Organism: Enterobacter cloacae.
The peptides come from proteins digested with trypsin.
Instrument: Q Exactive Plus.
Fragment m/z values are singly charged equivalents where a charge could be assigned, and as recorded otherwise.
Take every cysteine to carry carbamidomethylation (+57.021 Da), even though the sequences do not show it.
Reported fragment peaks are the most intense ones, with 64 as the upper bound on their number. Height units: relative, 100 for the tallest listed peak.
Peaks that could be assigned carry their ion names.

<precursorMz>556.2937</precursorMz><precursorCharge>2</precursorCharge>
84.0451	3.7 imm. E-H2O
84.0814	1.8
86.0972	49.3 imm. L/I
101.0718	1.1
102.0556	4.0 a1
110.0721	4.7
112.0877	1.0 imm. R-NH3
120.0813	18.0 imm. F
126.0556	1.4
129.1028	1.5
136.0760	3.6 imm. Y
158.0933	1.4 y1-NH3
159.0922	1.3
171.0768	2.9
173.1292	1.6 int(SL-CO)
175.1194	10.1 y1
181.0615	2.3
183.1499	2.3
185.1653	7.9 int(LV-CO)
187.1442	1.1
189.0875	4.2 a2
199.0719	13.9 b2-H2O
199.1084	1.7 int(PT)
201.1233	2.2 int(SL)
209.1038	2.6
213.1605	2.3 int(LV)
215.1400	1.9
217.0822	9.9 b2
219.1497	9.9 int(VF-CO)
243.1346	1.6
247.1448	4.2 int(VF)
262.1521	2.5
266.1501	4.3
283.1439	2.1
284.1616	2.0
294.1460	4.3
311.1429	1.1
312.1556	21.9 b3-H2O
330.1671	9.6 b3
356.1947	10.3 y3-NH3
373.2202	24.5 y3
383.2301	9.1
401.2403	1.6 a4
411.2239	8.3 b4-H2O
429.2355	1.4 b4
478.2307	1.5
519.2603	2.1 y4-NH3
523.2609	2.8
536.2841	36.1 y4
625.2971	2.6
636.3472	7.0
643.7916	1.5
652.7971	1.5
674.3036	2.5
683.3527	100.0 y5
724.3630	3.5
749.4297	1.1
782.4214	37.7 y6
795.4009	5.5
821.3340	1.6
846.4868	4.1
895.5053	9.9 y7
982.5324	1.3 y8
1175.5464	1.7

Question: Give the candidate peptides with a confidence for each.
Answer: ESLVFYPTR
Reliability: confident, 99%